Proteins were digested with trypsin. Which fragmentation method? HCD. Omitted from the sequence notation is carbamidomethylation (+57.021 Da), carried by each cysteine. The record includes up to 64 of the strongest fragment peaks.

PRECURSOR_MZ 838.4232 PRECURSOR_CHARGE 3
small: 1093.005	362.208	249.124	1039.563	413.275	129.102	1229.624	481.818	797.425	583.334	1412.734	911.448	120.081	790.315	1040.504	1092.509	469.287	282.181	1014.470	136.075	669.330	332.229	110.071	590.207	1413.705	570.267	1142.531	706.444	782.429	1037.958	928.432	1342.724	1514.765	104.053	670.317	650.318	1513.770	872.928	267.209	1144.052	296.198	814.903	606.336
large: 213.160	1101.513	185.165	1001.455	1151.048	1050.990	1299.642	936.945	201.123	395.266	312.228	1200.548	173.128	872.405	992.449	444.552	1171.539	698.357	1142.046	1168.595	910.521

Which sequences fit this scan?
VLVTVEEDDTIMEELVDNHGKK
Confidence in the match: 0.99

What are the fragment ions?
immonium M (104.053), immonium H (110.071), y1-H2O (129.102), internal VT-CO (173.128), a2 (185.165), internal VT (201.123), b2 (213.160), b3 (312.228), y3 (332.229), b4-H2O (395.266), b4 (413.275), y4 (469.287), y5 (583.334), y11++ (650.318), y6 (698.357), y7 (797.425), y14++ (814.903), y15++ (872.405), y16-NH3++ (928.432), y16++ (936.945), y17-H2O++ (992.449), y17++ (1001.455), y9 (1039.563), y18++ (1050.990), y19-H2O++ (1092.509), y19-NH3++ (1093.005), y20-H2O++ (1142.046), y20-NH3++ (1142.531), y20++ (1151.048), y10 (1168.595), y11 (1299.642), y12 (1412.734), y13 (1513.770), y13 13C (1514.765)

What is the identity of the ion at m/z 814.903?
The peak at m/z 814.903 is the ion y14++, which here means the last 14 residues (DTIMEELVDNHGKK), charge 2+.

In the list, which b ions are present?
b2, b3 and b4.